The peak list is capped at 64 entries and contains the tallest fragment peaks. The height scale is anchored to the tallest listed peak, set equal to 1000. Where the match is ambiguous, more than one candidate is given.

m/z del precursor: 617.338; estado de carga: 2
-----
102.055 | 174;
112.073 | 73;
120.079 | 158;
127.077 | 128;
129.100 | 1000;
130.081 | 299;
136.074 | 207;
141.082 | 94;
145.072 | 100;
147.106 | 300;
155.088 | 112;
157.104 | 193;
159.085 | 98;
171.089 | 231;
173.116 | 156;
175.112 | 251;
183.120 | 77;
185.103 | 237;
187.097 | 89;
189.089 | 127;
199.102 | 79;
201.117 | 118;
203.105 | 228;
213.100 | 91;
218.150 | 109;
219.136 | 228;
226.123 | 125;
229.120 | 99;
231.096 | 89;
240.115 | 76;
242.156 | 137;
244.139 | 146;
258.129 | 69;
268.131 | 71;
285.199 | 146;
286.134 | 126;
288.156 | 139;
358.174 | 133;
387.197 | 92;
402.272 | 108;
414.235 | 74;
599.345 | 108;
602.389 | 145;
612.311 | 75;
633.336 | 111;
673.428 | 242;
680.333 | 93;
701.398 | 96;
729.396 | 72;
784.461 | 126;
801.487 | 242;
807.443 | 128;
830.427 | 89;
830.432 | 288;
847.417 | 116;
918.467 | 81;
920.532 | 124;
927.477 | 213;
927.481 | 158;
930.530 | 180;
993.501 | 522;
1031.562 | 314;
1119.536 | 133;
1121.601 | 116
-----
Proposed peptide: TTTEQASIALAK (confidence 0.99)
Modifications: none; Elemental formula: C52H92N14O20; Share of listed intensity explained: 15%; Backbone bonds with an ion: 7 of 11; Precursor neutral mass: 1232.661 Da; Residues the ladder does not order: S7-I8, A9-L10, A11-K12
Peak annotations: Imm-E = 102.055 | b2+ = 203.105 | y2+ = 218.150 | y4+ = 402.272 | y6+ = 602.389 | y7+ = 673.428 | y8-NH3+ = 784.461 | y8+ = 801.487 | y9+ = 930.530

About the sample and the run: Digestion was done with trypsin.